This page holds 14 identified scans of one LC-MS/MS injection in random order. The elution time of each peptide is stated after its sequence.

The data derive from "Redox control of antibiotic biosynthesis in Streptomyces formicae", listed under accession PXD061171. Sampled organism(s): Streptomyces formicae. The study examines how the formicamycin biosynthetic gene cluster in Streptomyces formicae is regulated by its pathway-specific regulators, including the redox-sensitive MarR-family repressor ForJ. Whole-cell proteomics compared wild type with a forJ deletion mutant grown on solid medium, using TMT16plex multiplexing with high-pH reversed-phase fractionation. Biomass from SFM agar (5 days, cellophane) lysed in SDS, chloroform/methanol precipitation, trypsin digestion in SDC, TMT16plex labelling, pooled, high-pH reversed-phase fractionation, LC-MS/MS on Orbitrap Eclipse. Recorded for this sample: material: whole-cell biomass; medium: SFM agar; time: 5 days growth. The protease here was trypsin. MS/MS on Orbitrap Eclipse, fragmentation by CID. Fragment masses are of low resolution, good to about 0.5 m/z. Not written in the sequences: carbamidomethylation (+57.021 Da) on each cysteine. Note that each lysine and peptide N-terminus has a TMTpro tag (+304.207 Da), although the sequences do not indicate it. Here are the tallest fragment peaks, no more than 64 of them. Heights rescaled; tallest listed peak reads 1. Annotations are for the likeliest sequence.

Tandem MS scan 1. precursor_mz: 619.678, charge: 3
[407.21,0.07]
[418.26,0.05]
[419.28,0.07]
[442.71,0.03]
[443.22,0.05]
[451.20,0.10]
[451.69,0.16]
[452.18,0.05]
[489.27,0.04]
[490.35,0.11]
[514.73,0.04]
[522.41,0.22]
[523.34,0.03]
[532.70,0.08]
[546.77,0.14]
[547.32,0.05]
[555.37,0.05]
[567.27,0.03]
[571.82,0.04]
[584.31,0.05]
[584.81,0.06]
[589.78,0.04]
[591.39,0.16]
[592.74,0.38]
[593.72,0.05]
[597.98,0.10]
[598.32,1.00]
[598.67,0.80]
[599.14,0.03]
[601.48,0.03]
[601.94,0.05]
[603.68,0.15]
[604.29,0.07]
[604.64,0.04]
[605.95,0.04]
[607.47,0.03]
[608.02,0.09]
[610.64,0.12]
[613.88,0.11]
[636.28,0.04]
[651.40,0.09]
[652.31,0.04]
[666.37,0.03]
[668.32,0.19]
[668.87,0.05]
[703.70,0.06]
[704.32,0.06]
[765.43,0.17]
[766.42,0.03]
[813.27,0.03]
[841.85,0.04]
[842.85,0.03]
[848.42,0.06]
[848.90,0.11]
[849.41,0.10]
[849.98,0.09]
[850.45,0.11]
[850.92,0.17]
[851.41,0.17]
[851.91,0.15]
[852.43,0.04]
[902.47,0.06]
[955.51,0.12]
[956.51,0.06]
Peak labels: 451.20 y1+ +K, 522.41 y2+ +A, 651.40 y3+ +E, 765.43 y4+ +N, 902.47 y5+ +H, 451.69 y5++, 567.27 b2+ +YV, 666.37 b3+ +V, 955.51 b6+ +M(+15.99)AA, 546.77 b7++ +H, 603.68 b8++ +N, 668.32 b9++ +E, 613.88 precursor-H2O+++, 523.34 y2+ isotope, 652.31 y3+ isotope, 766.42 y4+ isotope
Best hit: YVVM(+15.99)AAHNEAK
How sure: 0.99
RT (min): 50.6

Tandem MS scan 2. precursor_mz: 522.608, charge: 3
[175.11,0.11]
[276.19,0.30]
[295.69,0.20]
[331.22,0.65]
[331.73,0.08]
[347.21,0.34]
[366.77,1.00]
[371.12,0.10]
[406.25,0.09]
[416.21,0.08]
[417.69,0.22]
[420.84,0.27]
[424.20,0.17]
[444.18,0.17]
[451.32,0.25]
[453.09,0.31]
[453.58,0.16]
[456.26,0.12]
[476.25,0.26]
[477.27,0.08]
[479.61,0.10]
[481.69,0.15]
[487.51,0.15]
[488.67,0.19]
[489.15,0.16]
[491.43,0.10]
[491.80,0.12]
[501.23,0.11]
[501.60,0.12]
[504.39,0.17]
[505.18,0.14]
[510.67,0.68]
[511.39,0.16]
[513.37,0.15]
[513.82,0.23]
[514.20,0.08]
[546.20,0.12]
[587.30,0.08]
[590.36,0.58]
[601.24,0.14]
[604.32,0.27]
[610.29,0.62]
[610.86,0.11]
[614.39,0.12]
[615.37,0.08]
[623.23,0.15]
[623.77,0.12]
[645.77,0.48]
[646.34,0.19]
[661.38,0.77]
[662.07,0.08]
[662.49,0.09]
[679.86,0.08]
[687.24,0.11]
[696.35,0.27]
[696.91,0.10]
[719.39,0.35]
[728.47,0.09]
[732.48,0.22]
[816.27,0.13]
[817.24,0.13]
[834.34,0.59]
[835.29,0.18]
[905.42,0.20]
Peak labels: 175.11 y1+ +R, 276.19 y2+ +T, 347.21 y3+ +A, 476.25 y4+ +E, 604.32 y5+ +Q, 719.39 y6+ +D, 834.34 y7+ +D, 417.69 y7++, 905.42 y8+ +A, 453.09 y8++, 488.67 y9++ +A, 406.25 b1+ +T, 590.36 b3+ +IA, 661.38 b4+ +A, 331.22 b4++, 732.48 b5+ +A, 366.77 b5++, 424.20 b6++ +D, 481.69 b7++ +D, 610.29 b9++ +QE, 645.77 b10++ +A, 696.35 b11++ +T, 587.30 y5-NH3+, 491.43 a2+, 477.27 y4+ isotope, 835.29 y7+ isotope
Best hit: TIAAADDQEATR
How sure: 0.99
RT (min): 42.2

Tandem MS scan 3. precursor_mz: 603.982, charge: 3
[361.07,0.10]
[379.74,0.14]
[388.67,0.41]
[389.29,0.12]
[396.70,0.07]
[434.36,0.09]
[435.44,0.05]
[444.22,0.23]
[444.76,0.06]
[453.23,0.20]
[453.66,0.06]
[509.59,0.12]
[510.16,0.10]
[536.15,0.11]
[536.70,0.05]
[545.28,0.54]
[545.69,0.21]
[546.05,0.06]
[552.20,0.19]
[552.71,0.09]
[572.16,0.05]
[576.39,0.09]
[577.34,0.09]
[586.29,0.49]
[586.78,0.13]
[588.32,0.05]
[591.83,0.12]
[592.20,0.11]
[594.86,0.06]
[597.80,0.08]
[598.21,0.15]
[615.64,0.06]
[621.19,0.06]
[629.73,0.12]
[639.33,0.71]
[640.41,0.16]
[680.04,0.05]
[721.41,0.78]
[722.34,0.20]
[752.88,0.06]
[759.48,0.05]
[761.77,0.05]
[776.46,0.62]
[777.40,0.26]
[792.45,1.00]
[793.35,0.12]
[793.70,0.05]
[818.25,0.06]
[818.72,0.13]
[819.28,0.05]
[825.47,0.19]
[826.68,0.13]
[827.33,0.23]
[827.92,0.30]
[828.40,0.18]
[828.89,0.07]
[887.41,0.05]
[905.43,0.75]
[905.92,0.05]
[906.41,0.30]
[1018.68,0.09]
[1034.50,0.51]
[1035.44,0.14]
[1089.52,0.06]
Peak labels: 552.20 y4+, 639.33 y5+ +S, 776.46 y6+ +H, 388.67 y6++, 510.16 y8++ +IE, 1089.52 y9+ +A, 545.28 y9++, 721.41 b4+, 792.45 b5+ +A, 1034.50 b7+ +IE, 586.29 b8++ +H, 761.77 b11++ +STY, 818.72 b12++ +L, 379.74 y6-H2O++, 588.32 b3-H2O+, 577.34 b8-H2O++, 752.88 b11-H2O++, 444.22 b6-H2O++ or y7-H2O++, 453.23 y7++ or b6++, 905.43 y7+ or b6+, 598.21 precursor-H2O+++, 640.41 y5+ isotope, 722.34 b4+ isotope, 777.40 y6+ isotope, 793.35 b5+ isotope, 1035.44 b7+ isotope
Best hit: ETADAIEHSTYLR
How sure: 0.99
RT (min): 55.7

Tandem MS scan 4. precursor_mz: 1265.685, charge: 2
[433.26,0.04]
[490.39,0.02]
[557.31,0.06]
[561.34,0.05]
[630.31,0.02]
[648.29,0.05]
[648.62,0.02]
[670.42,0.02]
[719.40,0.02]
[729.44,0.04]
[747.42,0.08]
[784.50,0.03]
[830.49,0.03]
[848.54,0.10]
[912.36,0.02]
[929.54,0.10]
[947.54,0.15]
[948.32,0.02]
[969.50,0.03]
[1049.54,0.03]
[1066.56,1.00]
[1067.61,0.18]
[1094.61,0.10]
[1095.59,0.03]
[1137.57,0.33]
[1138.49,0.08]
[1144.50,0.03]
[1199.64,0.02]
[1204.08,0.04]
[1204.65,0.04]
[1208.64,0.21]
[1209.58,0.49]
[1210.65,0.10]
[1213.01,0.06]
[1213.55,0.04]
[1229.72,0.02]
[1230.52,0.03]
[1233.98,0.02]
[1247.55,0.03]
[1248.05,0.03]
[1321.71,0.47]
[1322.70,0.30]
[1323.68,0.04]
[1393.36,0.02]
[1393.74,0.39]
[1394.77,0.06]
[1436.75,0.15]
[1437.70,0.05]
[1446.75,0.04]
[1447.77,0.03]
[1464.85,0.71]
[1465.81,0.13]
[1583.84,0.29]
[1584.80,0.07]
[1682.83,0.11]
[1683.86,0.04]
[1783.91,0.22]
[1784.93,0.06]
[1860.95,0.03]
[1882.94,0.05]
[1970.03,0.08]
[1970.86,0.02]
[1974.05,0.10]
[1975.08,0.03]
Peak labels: 557.31 y5+, 670.42 y6+ +L, 784.50 y7+ +N, 912.36 y9+ +GA, 969.50 y10+ +G, 1066.56 y11+ +P, 1137.57 y12+ +A, 1208.64 y13+ +A, 1321.71 y14+ +L, 1436.75 y15+ +D, 1583.84 y16+ +F, 1682.83 y17+ +V, 1783.91 y18+ +T, 1882.94 y19+ +V, 1970.03 y20+ +S, 433.26 b1+ +Q, 490.39 b2+ +G, 561.34 b3+ +A, 648.29 b4+ +S, 747.42 b5+ +V, 848.54 b6+ +T, 947.54 b7+ +V, 1094.61 b8+ +F, 1209.58 b9+ +D, 1322.70 b10+ +L, 1393.74 b11+ +A, 1464.85 b12+ +A, 1860.95 b17+, 1974.05 b18+ +L, 630.31 b4-H2O+, 729.44 b5-H2O+, 830.49 b6-H2O+, 929.54 b7-H2O+, 1446.75 b12-H2O+, 719.40 a5+, 1067.61 y11+ isotope, 1095.59 b8+ isotope, 1138.49 y12+ isotope, 1210.65 b9+ isotope, 1323.68 b10+ isotope, 1394.77 b11+ isotope, 1437.70 y15+ isotope, 1465.81 b12+ isotope, 1584.80 y16+ isotope, 1683.86 y17+ isotope, 1784.93 y18+ isotope, 1970.86 y20+ isotope, 1975.08 b18+ isotope
Best hit: QGASVTVFDLAAPGGANLPEGVR
How sure: 0.99
RT (min): 86.7

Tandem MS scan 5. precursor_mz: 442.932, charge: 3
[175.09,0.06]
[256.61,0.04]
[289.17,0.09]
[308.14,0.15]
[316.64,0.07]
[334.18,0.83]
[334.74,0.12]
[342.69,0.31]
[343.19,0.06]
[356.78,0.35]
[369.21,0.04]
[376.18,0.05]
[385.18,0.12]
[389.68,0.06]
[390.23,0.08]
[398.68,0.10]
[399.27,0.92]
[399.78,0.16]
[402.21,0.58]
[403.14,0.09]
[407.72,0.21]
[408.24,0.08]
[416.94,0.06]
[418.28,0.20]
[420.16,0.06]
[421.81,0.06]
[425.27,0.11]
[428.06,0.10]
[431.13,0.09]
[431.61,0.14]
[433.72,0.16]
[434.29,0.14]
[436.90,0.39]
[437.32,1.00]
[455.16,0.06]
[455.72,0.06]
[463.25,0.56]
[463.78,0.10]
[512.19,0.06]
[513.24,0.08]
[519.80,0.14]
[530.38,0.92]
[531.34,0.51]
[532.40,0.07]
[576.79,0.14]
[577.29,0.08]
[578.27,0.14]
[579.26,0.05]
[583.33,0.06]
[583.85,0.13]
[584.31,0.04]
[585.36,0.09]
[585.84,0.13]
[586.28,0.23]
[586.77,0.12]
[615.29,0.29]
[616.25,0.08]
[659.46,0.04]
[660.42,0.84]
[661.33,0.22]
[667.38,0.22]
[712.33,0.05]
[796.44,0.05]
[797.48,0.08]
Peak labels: 175.09 y1+ +R, 289.17 y2+ +N, 402.21 y3+ +L, 530.38 y4+ +Q, 667.38 y5+ +H, 334.18 y5++, 796.44 y6+ +E, 398.68 y6++, 455.16 y7++ +L, 418.28 b1+ +L, 660.42 b3+ +LE, 797.48 b4+ +H, 463.25 b5++ +Q, 519.80 b6++ +L, 576.79 b7++ +N, 385.18 y3-NH3+, 436.90 precursor-H2O+++, 403.14 y3+ isotope, 661.33 b3+ isotope
Best hit: LLEHQLNR
How sure: 0.99
RT (min): 54.9

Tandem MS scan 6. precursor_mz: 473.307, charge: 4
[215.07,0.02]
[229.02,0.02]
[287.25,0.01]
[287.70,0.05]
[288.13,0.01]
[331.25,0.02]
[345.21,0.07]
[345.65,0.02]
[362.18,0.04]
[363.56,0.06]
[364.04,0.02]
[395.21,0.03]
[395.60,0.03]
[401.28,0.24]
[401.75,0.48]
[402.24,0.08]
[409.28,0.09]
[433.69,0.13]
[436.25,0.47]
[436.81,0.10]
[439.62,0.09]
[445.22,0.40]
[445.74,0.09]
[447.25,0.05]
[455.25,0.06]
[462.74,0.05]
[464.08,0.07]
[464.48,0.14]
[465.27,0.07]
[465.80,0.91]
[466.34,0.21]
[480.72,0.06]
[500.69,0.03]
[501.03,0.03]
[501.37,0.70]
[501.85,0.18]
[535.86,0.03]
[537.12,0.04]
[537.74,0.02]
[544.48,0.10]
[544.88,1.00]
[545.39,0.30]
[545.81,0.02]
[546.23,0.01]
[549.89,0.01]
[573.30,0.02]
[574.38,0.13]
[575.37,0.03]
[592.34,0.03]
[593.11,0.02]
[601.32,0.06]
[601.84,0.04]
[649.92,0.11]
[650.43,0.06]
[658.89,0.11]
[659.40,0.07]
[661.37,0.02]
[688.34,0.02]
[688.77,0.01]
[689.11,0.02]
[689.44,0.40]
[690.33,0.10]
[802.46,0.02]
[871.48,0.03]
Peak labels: 409.28 y4++, 465.80 y5++ +I, 501.37 y6++ +A, 544.88 y7++ +S, 601.32 y8++ +L, 401.28 y8+++, 658.89 y9++ +D, 439.62 y9+++, 362.18 b1+ +G, 574.38 b3+ +LV, 689.44 b4+ +D, 802.46 b5+ +L, 445.22 b6++ +S, 649.92 y9-H2O++, 871.48 b6-H2O+, 436.25 b6-H2O++, 447.25 a2+, 575.37 b3+ isotope, 690.33 b4+ isotope
Best hit: GLVDLSAIRPLK
How sure: 0.99
RT (min): 83.3

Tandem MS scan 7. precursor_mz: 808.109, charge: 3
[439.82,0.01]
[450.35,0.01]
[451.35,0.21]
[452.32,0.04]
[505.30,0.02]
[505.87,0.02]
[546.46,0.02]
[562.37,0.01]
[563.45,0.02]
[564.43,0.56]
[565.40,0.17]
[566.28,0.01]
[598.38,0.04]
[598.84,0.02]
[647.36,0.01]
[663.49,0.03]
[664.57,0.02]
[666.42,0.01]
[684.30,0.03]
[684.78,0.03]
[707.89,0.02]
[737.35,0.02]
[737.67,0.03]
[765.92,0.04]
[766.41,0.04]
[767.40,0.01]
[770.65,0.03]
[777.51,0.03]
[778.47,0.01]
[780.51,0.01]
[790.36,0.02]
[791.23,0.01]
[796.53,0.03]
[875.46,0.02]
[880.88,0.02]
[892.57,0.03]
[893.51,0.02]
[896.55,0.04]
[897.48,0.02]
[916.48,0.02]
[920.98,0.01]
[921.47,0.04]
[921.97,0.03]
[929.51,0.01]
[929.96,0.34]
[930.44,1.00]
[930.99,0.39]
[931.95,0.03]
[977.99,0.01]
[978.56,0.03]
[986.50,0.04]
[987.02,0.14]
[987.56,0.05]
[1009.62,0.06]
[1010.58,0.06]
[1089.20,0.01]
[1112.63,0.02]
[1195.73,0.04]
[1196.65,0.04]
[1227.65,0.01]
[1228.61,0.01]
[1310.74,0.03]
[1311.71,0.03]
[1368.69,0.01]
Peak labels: 451.35 y1+ +K, 564.43 y2+ +L, 663.49 y3+ +V, 777.51 y4+ +N, 892.57 y5+ +D, 1112.63 y7+ +GY, 1227.65 y8+ +D, 896.55 b5+, 1009.62 b6+ +L, 1195.73 b7+ +W, 598.38 b7++, 1310.74 b8+ +D, 684.30 b9++ +G, 765.92 b10++ +Y, 930.44 b13++ +DNV, 986.50 b14++ +L, 452.32 y1+ isotope, 565.40 y2+ isotope, 778.47 y4+ isotope, 893.51 y5+ isotope, 897.48 b5+ isotope, 1196.65 b7+ isotope, 1228.61 y8+ isotope
Best hit: TFLTELWDGYDNVLK
How sure: 0.99
RT (min): 107.9

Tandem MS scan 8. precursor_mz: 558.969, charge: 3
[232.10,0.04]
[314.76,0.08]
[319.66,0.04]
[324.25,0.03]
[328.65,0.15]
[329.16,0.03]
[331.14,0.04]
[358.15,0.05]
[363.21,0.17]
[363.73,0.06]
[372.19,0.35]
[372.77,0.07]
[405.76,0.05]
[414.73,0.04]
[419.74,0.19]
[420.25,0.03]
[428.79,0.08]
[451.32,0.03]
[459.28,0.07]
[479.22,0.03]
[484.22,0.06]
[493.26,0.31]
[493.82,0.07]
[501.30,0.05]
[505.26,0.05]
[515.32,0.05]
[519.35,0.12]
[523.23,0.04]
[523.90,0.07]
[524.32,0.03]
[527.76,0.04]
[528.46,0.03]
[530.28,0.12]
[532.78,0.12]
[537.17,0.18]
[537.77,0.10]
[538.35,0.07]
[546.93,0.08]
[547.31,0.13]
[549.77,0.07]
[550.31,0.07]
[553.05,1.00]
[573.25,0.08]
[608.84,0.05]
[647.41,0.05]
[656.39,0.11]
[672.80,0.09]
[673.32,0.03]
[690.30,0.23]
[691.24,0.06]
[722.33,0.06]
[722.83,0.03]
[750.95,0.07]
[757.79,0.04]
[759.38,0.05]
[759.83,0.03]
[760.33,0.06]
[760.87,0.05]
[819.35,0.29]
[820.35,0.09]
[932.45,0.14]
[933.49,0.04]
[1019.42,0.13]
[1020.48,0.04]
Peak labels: 232.10 y2+ +GR, 331.14 y3+ +V, 459.28 y4+ +Q, 530.28 y5+ +A, 690.30 y6+ +C, 819.35 y7+ +E, 932.45 y8+ +L, 1019.42 y9+ +S, 519.35 b2+ +LT, 656.39 b3+ +H, 328.65 b3++, 372.19 b4++ +S, 493.26 b6++ +LE, 573.25 b7++ +C, 608.84 b8++ +A, 672.80 b9++ +Q, 722.33 b10++ +V, 750.95 b11++ +G, 553.05 precursor-H2O+++, 691.24 y6+ isotope, 820.35 y7+ isotope, 933.49 y8+ isotope, 1020.48 y9+ isotope
Best hit: LTHSLECAQVGR
How sure: 0.99
RT (min): 52.7

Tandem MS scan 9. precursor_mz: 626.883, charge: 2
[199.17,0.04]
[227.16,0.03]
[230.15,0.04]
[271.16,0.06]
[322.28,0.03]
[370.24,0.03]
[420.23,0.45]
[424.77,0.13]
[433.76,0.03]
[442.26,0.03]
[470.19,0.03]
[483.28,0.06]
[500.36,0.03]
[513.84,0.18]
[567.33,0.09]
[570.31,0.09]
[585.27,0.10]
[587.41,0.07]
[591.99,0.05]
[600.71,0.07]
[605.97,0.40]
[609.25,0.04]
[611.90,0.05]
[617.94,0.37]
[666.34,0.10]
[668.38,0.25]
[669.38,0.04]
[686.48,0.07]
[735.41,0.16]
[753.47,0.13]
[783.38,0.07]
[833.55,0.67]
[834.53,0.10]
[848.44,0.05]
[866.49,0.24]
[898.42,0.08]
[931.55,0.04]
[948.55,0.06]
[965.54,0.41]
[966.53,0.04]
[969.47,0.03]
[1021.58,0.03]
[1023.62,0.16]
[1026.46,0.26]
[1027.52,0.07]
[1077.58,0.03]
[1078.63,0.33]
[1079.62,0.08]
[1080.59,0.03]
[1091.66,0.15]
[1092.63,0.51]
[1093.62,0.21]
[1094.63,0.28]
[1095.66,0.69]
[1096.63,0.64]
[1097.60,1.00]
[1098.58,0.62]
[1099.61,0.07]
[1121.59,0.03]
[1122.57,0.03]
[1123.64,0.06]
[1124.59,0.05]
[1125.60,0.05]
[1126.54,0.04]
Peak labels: 500.36 y4+, 587.41 y5+ +S, 686.48 y6+ +V, 833.55 y7+ +F, 420.23 b1+ +D, 567.33 b2+ +F, 666.34 b3+ +V, 753.47 b4+ +S, 866.49 b5+ +L, 965.54 b6+ +V, 1078.63 b7+ +L, 271.16 y2-NH3+, 370.24 y3-NH3+, 483.28 y4-NH3+, 570.31 y5-NH3+, 668.38 y6-H2O+, 735.41 b4-H2O+, 848.44 b5-H2O+, 617.94 precursor-H2O++, 834.53 y7+ isotope, 966.53 b6+ isotope, 1079.62 b7+ isotope
Best hit: DFVSLVLR
How sure: 0.99
RT (min): 90.8

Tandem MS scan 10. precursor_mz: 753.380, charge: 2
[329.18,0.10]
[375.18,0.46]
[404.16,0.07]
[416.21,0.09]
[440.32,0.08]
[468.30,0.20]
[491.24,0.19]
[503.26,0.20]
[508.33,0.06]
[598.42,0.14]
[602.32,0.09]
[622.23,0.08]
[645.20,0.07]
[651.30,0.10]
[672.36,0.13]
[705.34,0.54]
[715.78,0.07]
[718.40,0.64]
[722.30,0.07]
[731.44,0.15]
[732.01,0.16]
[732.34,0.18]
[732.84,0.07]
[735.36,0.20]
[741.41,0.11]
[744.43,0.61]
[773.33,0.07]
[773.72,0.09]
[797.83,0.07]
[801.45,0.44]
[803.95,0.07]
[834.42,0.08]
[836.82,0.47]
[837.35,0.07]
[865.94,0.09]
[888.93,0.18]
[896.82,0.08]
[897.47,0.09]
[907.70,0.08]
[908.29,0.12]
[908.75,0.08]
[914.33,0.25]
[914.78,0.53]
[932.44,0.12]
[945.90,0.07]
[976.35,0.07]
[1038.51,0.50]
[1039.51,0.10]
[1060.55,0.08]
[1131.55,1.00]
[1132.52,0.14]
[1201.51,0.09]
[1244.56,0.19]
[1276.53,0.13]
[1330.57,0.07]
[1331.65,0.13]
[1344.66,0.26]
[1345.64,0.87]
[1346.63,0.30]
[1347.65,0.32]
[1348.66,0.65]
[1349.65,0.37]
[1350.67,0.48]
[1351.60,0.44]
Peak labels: 375.18 y3+ +ISR, 705.34 y7+, 834.42 y8+ +E, 491.24 y9++ +F, 1038.51 y10+ +G, 468.30 b1+ +Y, 672.36 b3+ +GF, 801.45 b4+ +E, 1131.55 b8+, 1244.56 b9+ +I, 1331.65 b10+ +S, 508.33 b2-NH3+, 897.47 b6-H2O+, 440.32 a1+, 773.33 a4+, 744.43 precursor-H2O++, 1039.51 y10+ isotope, 1132.52 b8+ isotope
Best hit: YGFEGGTDISR
How sure: 0.99
RT (min): 59.0

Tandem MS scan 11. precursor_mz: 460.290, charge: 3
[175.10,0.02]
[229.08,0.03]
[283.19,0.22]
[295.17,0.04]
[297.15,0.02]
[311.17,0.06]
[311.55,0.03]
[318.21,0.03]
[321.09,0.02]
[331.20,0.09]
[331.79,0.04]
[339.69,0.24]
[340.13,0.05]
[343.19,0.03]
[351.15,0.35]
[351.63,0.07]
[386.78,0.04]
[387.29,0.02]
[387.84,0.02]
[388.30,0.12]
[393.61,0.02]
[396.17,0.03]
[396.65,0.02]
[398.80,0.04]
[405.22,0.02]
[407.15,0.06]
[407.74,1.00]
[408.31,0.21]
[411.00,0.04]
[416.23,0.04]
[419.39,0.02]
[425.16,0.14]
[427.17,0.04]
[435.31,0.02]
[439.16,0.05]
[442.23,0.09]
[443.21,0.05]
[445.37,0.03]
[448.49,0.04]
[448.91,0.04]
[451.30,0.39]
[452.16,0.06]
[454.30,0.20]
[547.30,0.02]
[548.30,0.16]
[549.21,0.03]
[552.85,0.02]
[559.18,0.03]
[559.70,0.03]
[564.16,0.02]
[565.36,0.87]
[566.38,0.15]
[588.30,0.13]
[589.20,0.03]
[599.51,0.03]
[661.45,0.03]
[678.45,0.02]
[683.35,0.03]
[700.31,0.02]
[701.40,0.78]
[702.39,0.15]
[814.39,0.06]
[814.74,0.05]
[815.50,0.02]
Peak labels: 451.30 y1+ +K, 565.36 y2+ +N, 283.19 y2++, 678.45 y3+ +L, 339.69 y3++, 588.30 b3+ +GPE, 701.40 b4+ +L, 351.15 b4++, 814.39 b5+ +L, 407.74 b5++, 547.30 y2-H2O+, 548.30 y2-NH3+, 661.45 y3-NH3+, 442.23 b2-NH3+, 454.30 precursor-H2O+++, 452.16 y1+ isotope, 549.21 y2-NH3+ isotope, 566.38 y2+ isotope, 589.20 b3+ isotope, 702.39 b4+ isotope
Best hit: GPELLNK
How sure: 0.90
RT (min): 64.1

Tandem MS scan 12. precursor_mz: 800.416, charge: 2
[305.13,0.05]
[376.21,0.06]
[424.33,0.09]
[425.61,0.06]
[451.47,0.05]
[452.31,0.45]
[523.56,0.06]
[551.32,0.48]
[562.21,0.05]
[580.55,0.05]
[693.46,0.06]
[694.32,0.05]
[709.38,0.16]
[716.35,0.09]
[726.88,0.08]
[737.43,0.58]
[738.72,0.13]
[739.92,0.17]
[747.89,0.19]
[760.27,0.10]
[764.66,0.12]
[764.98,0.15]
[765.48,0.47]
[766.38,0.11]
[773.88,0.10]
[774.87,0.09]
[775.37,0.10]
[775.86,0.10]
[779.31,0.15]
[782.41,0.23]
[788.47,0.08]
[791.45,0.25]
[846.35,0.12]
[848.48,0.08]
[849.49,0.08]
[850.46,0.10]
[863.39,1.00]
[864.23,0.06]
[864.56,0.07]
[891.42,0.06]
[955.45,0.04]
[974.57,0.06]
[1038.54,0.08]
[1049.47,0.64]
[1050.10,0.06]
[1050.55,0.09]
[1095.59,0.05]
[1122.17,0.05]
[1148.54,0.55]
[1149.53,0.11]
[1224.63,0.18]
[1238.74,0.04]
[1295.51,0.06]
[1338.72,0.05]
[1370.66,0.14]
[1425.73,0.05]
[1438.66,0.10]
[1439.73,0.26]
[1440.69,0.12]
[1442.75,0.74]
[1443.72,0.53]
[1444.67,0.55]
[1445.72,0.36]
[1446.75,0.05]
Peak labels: 376.21 y3+ +NSR, 562.21 y5+ +GE, 766.38 y7+ +GF, 863.39 y8+ +P, 1049.47 y9+ +W, 1148.54 y10+ +V, 452.31 b1+ +F, 551.32 b2+ +V, 737.43 b3+ +W, 891.42 b5+ +PG, 1038.54 b6+ +F, 1095.59 b7+ +G, 1224.63 b8+ +E, 1338.72 b9+ +N, 1425.73 b10+ +S, 846.35 y8-NH3+, 424.33 a1+, 709.38 y6+ or a3+, 791.45 precursor-H2O++, 864.23 y8+ isotope, 1149.53 y10+ isotope
Best hit: FVWPGFGENSR
How sure: 0.99
RT (min): 88.1

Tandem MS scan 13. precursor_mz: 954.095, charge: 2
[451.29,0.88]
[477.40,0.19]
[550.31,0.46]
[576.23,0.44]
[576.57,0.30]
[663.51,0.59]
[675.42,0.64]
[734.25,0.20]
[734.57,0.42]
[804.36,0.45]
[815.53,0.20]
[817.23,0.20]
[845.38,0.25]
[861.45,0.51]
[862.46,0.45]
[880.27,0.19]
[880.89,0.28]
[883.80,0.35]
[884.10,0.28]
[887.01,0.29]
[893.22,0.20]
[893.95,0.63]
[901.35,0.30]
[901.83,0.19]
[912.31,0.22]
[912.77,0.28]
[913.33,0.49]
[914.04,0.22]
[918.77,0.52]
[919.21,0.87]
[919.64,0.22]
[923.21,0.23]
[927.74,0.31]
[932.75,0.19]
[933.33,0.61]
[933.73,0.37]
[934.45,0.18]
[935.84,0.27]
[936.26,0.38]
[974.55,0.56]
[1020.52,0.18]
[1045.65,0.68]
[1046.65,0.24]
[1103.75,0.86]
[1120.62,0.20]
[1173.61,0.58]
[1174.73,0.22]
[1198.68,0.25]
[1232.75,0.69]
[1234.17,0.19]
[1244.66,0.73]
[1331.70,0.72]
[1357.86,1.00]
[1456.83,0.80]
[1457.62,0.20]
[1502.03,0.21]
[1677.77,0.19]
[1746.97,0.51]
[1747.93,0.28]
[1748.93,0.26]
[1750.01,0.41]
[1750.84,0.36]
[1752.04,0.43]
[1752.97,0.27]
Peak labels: 451.29 y1+ +K, 550.31 y2+ +V, 663.51 y3+ +I, 734.57 y4+ +A, 933.33 y6+ +AQ, 1103.75 y8+ +GL, 1232.75 y9+ +E, 1331.70 y10+ +V, 1502.03 y12+ +AV, 477.40 b2+ +TA, 576.23 b3+ +V, 675.42 b4+ +V, 804.36 b5+ +E, 861.45 b6+ +G, 974.55 b7+ +L, 1045.65 b8+ +A, 1173.61 b9+ +Q, 1244.66 b10+ +A, 1357.86 b11+ +I, 1456.83 b12+ +V, 845.38 y5-NH3+, 1174.73 b9+ isotope
Best hit: TAVVEGLAQAIVK
How sure: 0.99
RT (min): 93.2

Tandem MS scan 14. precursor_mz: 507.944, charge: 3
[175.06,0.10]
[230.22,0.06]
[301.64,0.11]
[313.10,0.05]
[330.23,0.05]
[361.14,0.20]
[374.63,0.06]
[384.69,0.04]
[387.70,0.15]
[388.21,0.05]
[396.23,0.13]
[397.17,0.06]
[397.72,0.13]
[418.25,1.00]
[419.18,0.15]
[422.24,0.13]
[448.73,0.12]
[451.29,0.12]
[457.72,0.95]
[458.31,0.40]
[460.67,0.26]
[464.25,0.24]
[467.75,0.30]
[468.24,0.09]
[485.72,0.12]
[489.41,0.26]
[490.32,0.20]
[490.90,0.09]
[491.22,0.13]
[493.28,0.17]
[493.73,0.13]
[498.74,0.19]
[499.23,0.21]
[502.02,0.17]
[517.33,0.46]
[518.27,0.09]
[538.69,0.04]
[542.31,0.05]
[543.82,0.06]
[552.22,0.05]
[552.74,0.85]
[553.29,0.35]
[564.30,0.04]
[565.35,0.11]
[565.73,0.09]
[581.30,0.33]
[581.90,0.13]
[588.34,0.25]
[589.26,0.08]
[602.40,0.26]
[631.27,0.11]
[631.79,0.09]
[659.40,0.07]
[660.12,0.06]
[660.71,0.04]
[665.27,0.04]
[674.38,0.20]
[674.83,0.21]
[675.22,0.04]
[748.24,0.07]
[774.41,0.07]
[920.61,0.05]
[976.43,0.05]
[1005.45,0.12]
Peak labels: 175.06 y1+ +R, 361.14 y2+ +W, 418.25 y3+ +G, 517.33 y4+ +V, 588.34 y5+ +A, 748.24 y6+ +C, 374.63 y6++, 460.67 y8++ +GD, 489.41 b2+ +AL, 602.40 b3+ +I, 659.40 b4+ +G, 774.41 b5+ +D, 387.70 b5++, 467.75 b6++ +C, 1005.45 b7+ +A, 552.74 b8++ +V, 581.30 b9++ +G, 674.38 b10++ +W, 499.23 y4-H2O+, 543.82 b8-H2O++, 502.02 precursor-H2O+++, 419.18 y3+ isotope, 518.27 y4+ isotope, 589.26 y5+ isotope
Best hit: ALIGDCAVGWR
How sure: 0.99
RT (min): 75.0